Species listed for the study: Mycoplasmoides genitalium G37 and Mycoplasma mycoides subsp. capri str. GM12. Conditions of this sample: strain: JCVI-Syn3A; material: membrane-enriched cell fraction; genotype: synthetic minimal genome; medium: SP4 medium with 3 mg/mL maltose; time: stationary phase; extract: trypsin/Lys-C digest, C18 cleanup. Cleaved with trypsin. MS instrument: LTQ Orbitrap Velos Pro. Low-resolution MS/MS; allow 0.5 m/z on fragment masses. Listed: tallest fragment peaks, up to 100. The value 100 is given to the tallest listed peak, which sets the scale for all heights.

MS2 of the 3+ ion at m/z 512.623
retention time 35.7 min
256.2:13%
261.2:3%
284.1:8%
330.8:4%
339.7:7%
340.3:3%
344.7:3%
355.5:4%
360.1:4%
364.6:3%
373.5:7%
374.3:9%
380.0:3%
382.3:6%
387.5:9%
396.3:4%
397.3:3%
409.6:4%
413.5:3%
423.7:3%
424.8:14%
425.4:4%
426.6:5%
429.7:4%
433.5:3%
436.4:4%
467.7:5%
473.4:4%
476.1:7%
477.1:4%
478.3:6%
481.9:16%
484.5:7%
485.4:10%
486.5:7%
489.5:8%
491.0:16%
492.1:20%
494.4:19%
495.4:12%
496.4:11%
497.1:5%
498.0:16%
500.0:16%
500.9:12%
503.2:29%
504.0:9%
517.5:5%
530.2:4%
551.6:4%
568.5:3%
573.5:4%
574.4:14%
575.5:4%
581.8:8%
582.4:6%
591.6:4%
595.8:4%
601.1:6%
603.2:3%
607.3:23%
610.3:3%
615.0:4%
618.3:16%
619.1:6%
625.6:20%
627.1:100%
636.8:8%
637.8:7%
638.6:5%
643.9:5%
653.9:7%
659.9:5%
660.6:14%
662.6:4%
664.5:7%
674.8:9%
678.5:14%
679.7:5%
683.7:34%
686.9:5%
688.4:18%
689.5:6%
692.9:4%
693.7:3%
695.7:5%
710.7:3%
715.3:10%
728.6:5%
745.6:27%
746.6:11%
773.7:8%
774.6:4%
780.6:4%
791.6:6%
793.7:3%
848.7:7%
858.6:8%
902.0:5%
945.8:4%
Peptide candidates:
* [Carbamidomethyl]-LLGHISIGNAEINK, probability 75%
Labelled peaks:
mz,ion
627.1,y12²⁺
683.7,y13²⁺
503.2,y4
745.6,y7
688.4,y6
481.9,b9²⁺
424.8,b8²⁺
678.5,b6
574.4,y5
256.2,a2
746.6,y7 isotope
485.4,y4-H2O
387.5,b7-H2O²⁺
504.0,y4 isotope
374.3,y3
858.6,y8
848.7,b8
478.3,b4
791.6,b7
689.5,y6 isotope
679.7,b6 isotope
575.5,y5 isotope
591.6,b5
261.2,y2